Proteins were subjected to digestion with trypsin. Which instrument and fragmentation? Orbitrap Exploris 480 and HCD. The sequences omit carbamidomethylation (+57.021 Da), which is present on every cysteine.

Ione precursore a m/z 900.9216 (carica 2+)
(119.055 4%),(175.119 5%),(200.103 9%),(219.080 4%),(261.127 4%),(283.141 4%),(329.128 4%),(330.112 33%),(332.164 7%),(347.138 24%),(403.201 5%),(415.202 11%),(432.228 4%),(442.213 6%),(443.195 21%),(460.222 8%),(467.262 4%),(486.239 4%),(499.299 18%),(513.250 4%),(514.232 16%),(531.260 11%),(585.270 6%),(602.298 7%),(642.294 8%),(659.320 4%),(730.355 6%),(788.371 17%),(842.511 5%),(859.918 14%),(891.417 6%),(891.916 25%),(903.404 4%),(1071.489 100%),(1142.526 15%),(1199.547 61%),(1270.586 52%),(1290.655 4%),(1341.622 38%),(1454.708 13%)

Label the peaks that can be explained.
y1 = 175.12 | y4 = 499.30 | y6 = 788.37 | y7 = 903.40 | y9 = 1071.49 | y10 = 1142.53 | y11 = 1199.55 | y12 = 1270.59 | y13 = 1341.62 | y14 = 1454.71 | b2 = 200.10 | b3 = 347.14 | b4 = 460.22 | b5 = 531.26 | b6 = 602.30 | b7 = 659.32 | b8 = 730.36 | b3-CH4SO = 283.14 | b3-H2O = 329.13 | b3-NH3 = 330.11 | b4-H2O = 442.21 | b4-NH3 = 443.20 | b5-CH4SO = 467.26 | b5-H2O = 513.25 | b5-NH3 = 514.23 | b6-NH3 = 585.27 | b7-NH3 = 642.29 | a4 = 432.23 | prec-H2O++ = 891.92 | AM(ox) internal = 219.08 | M(ox)I internal = 261.13 | AM(ox)I internal = 332.16 | AM(ox)IA internal = 403.20

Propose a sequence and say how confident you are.
QAM(ox)IAAGAPADCEPQVR, very high

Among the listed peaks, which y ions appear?
y1, y4, y6, y7, y9, y10, y11, y12, y13 and y14.

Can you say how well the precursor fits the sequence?
The m/z should be 900.9220 in theory, so the error is -0.4 ppm.

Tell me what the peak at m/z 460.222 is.
m/z 460.222, ion b4, the first 4 residues (QAMI), charge 1+.

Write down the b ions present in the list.
b2, b3, b4, b5, b6, b7 and b8.